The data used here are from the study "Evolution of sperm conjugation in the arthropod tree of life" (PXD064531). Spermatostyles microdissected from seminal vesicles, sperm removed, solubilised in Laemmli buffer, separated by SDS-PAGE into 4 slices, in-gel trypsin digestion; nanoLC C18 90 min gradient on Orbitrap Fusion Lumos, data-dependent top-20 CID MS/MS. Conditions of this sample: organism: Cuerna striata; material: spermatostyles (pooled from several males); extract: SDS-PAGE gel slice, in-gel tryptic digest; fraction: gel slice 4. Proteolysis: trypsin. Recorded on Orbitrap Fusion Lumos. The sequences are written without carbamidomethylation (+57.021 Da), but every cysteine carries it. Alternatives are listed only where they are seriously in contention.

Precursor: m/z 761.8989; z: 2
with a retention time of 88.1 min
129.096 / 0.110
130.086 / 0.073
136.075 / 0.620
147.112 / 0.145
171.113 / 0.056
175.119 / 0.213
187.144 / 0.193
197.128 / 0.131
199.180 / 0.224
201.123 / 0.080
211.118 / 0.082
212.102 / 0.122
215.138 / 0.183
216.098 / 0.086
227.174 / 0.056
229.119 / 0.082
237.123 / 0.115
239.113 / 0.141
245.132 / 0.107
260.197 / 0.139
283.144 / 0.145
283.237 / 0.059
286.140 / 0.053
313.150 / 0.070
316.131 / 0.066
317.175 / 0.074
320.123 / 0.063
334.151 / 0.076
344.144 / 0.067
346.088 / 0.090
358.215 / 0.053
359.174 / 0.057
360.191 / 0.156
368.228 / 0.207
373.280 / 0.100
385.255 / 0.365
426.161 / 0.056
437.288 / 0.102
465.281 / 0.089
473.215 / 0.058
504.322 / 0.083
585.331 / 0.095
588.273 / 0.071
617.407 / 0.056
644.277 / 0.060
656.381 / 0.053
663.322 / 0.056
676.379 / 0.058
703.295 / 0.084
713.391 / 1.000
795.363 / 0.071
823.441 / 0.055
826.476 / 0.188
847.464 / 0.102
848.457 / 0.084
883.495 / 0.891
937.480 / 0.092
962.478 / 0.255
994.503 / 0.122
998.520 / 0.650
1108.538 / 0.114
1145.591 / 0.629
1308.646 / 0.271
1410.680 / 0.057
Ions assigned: 175.119: y1 +R, 385.255: y3 +PL, 585.331: y5 +AE, 713.391: y7 +GA, 826.476: y8 +I, 883.495: y9 +G, 998.520: y10 +N(+0.98), 1145.591: y11 +F, 1308.646: y12 +Y, 215.138: b2 +LT, 368.228: y3-NH3, 197.128: b2-H2O, 360.191: b3-H2O, 187.144: a2, 171.113: internal GI, 286.140: internal N(+0.98)GI, 320.123: internal FN(+0.98)G, 426.161: internal YFN(+0.98), 136.075: imm Y
Sequence: LTYFN(+0.98)GIGAAEPLR
Chance of being right: 99%
PTMs: deamidation on N5 | Chemical formula: C70H107N17O21 | Calculated monoisotopic mass: 1521.7827 Da | Backbone bonds with an ion: 9 of 13 | Observed mass: 1521.783 Da